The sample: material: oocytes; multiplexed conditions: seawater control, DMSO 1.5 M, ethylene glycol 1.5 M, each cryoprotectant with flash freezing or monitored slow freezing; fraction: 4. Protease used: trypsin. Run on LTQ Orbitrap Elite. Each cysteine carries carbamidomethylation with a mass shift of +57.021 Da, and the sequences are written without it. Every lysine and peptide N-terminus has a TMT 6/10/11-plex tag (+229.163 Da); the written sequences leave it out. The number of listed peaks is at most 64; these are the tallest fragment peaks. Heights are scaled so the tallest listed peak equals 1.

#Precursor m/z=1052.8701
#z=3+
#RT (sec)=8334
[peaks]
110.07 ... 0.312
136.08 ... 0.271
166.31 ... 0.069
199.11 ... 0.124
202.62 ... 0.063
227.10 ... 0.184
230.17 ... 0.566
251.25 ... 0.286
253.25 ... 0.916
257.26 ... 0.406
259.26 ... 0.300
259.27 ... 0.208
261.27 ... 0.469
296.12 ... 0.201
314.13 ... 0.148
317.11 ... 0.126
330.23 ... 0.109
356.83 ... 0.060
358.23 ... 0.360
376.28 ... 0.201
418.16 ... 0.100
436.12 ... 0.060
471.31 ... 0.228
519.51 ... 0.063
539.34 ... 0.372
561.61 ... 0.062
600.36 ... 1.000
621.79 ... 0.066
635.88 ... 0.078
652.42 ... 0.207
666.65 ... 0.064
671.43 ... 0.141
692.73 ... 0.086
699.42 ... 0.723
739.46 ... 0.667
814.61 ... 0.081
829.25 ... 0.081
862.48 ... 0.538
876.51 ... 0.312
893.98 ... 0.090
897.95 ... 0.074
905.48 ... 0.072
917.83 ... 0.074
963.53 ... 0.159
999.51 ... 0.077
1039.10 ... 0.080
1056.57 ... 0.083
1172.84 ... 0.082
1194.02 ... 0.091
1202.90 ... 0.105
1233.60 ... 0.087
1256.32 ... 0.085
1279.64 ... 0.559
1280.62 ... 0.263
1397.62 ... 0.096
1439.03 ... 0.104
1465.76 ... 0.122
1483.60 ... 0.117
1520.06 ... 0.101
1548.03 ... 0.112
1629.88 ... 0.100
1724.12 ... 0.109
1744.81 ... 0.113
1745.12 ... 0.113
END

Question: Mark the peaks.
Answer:
Imm-H: 110.07
Imm-Y: 136.08
internal-PE-CO: 199.11
internal-PE: 227.10
intact tag: 230.17
internal-PES-H2O: 296.12
internal-PES: 314.13
internal-SGGD: 317.11
a1: 330.23
b1: 358.23
y1: 376.28
b2: 471.31
y2: 539.34
b3: 600.36
y3: 652.42
a4: 671.43
b4: 699.42
y4: 739.46
b5: 862.48
y5: 876.51
b6: 963.53
b10: 1279.64
y11: 1465.76

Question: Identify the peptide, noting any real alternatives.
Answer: QLEVYTSGGDPESVAGEFGQHSLYK
Confidence: confident

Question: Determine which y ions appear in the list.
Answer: y1, y2, y3, y4, y5 and y11.

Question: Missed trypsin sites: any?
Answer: Missed cleavages: none.

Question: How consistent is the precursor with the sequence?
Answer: The error is +2.1 ppm relative to the theoretical m/z of 1052.8678.

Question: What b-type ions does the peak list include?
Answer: b1, b2, b3, b4, b5, b6 and b10.